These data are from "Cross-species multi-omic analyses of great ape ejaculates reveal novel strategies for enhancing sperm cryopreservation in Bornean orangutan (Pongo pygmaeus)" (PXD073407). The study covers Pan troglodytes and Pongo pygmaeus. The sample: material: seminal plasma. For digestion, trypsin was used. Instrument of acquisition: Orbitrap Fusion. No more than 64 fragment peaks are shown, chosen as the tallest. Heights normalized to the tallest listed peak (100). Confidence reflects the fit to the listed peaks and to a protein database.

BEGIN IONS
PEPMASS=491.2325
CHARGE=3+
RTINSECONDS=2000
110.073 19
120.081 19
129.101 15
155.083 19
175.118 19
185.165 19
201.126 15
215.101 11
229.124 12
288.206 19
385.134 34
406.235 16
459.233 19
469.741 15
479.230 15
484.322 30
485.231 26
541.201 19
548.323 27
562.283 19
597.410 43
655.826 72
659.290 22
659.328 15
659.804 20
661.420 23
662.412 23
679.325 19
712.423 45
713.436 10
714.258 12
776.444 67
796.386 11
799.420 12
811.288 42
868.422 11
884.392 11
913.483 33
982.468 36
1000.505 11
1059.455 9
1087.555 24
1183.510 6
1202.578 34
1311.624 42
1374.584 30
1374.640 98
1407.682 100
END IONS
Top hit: PGDDSSHDLM[+15.9949]LLR (almost certain, 99%)
Mods: oxidation on M10 | Molecular formula: C60H98N18O23S | Calculated monoisotopic mass: 1470.6773 Da | Explained intensity: 43% | Bond coverage: 11 of 12 | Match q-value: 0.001 | Stretches of unproven order: M10-L11
Ion assignments: y1 = 175.118, y2 = 288.206, y4 = 548.323, y6 = 776.444, y7 = 913.483, y8 = 1000.505, y9 = 1087.555, y10 = 1202.578, y12 = 1374.640, b2 = 155.083, b4 = 385.134, b8 = 811.288, y4-CH4SO = 484.322, y5-CH4SO = 597.410, p-H2O³⁺ = 485.231, H immonium = 110.073